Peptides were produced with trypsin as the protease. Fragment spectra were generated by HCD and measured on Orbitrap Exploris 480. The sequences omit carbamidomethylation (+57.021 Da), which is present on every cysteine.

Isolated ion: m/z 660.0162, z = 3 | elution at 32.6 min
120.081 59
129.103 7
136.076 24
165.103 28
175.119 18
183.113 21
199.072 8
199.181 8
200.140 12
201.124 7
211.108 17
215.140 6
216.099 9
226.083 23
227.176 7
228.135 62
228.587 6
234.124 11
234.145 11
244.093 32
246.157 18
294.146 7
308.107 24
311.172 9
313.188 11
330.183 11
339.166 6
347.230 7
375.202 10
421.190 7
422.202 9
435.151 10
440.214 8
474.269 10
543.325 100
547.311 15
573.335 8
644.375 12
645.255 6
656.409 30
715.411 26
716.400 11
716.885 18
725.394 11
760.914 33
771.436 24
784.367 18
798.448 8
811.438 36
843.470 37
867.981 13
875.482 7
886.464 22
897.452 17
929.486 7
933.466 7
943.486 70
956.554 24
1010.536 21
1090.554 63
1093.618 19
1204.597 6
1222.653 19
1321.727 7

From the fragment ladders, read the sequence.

Precursor: m/z 660.0162; charge: 3+; neutral mass: 1977.027 Da.

Start at 19.018 (water plus a proton) and follow the y series from the C-terminus:
y1 175.119: +156.101 = R
y2 246.157: +71.038 = A
y3 375.202: +129.045 = E
y4 474.269: +99.067 = V
y5 573.335: +99.066 = V
y6 644.375: +71.040 = A
y7 715.411: +71.036 = A
y8 843.470: +128.059 = Q
y9 956.554: +113.084 = L/I
y10 1093.618: +137.064 = H
y11 1222.653: +129.035 = E
y12 1321.727: +99.074 = V
Gap from the last y ion to MH+: 656.31 = a stretch of undetermined residues

So far the sequence reads <656.31>VEHLQAAVVEAR, with masses in place of the unread parts. L stands for leucine or isoleucine, which have the same mass.

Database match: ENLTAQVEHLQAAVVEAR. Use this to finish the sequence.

Gap 656.31 -> ENLTAQ (656.313)
Peptide mass: 1977.028 Da (calculated).

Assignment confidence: high, 99%
Assignments: 175.119 -> y1, 246.157 -> y2, 375.202 -> y3, 474.269 -> y4, 573.335 -> y5, 644.375 -> y6, 715.411 -> y7, 843.470 -> y8, 956.554 -> y9, 1093.618 -> y10, 547.311 -> y10^2+, 1222.653 -> y11, 1321.727 -> y12, 725.394 -> y13^2+, 760.914 -> y14^2+, 811.438 -> y15^2+, 867.981 -> y16^2+, 244.093 -> b2, 716.885 -> y13-NH3^2+, 226.083 -> b2-H2O, 339.166 -> b3-H2O, 440.214 -> b4-H2O, 216.099 -> a2, 313.188 -> LQA internal